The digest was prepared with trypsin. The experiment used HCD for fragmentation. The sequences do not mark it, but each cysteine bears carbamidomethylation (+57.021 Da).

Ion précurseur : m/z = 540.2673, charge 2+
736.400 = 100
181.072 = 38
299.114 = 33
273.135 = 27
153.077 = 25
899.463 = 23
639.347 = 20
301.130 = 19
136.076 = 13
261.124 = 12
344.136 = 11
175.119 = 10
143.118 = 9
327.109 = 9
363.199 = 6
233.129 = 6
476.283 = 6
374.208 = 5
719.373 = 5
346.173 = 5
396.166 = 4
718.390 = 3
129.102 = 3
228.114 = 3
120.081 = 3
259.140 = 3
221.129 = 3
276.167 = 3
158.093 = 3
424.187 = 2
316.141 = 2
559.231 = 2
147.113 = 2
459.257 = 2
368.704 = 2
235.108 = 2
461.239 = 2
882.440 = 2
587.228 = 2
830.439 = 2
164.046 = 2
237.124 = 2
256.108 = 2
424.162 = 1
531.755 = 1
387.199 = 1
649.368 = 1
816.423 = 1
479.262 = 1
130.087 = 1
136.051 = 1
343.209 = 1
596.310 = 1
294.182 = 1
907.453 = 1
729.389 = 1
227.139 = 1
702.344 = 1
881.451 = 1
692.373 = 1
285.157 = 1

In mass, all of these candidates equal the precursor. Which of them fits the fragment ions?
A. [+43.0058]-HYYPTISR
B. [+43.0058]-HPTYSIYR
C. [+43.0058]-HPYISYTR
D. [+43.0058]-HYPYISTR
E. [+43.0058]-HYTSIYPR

D

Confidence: almost certain, 99%
Peaks accounted for: [(175.119, "y1"), (276.167, "y2"), (363.199, "y3"), (476.283, "y4"), (639.347, "y5"), (736.400, "y6"), (368.704, "y6^2"), (899.463, "y7"), (181.072, "b1"), (344.136, "b2"), (158.093, "y1-NH3"), (259.140, "y2-NH3"), (346.173, "y3-NH3"), (459.257, "y4-NH3"), (718.390, "y6-H2O"), (719.373, "y6-NH3"), (881.451, "y7-H2O"), (882.440, "y7-NH3"), (153.077, "a1"), (316.141, "a2"), (531.755, "precursor-NH3^2"), (233.129, "YP-CO internal"), (261.124, "YP internal"), (374.208, "PYI internal"), (424.187, "YPY internal"), (461.239, "PYIS internal"), (136.076, "imm(Y)")]